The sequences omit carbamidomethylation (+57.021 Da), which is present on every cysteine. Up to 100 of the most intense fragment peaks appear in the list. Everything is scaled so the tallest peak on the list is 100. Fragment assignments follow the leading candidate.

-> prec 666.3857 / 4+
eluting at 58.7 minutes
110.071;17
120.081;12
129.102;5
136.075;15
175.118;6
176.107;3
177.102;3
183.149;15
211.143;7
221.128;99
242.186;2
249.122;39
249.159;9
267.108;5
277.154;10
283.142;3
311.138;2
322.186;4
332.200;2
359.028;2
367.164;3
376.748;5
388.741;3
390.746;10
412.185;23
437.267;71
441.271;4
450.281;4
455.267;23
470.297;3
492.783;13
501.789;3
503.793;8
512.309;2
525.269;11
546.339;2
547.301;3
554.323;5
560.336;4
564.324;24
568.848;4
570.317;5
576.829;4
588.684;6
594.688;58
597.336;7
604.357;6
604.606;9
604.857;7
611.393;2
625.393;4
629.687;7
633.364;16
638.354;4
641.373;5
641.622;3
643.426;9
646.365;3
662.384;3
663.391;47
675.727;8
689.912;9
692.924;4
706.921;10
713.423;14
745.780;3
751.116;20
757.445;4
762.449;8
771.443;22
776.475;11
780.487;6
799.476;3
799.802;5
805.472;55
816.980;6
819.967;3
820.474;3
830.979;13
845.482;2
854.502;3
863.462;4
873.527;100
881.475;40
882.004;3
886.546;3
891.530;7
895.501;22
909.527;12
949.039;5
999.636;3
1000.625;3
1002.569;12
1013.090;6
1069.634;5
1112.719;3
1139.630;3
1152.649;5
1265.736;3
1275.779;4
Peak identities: y1 +R (175.12), y2 +F (322.19), y3 +K (450.28), y4 +N (564.32), y5 +V (663.39), y5 2+ (332.20), y6 +I (776.48), y6 2+ (388.74), y7 +P (873.53), y7 2+ (437.27), y8 +E (1002.57), y8 2+ (501.79), y9 +H (1139.63), y9 2+ (570.32), y14 2+ (891.53), y14 3+ (594.69), y15 2+ +D (949.04), y16 2+ +K (1013.09), y16 3+ (675.73), y17 2+ +I (1069.63), y17 3+ (713.42), y18 3+ +L (751.12), y19 3+ +Y (805.47), y19 4+ (604.36), y20 3+ +F (854.50), b2 +TF (249.12), b3 +Y (412.19), b4 +L (525.27), b5 +I (638.35), b7 +KD (881.48), b12 2+ (762.45), b13 2+ +H (830.98), b13 3+ (554.32), b14 2+ +E (895.50), b14 3+ (597.34), b15 3+ +P (629.69), y4-NH3 (547.30), y5-NH3 (646.37), y8-H2O 2+ (492.78), b7-H2O (863.46), a2 (221.13), int(PI-CO) (183.15), int(PI) (211.14), int(IK) (242.19), int(YL-CO) (249.16), int(HE) (267.11), int(YL) (277.15), int(FY-CO) (283.14), int(FY) (311.14), int(LIKD) (470.30), H immonium (110.07), F immonium (120.08), Y immonium (136.08), y19 4+ isotope (604.61), y19 4+ 2nd isotope (604.86)
Sequences that fit: {"TFYLIKDIRFLLHEPIVNKFR": "99%"}
PTMs: none
Explained intensity: 78%
From protein: Pescadillo homolog (PES1, O00541)
Position in protein: 63-83
Protein's organism: Homo sapiens
Observed mass: 2661.514 Da
Order not shown by the fragments: I8-L12

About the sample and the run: The sample was sourced from Homo sapiens. Cleaved with trypsin. Fragmentation was done with HCD.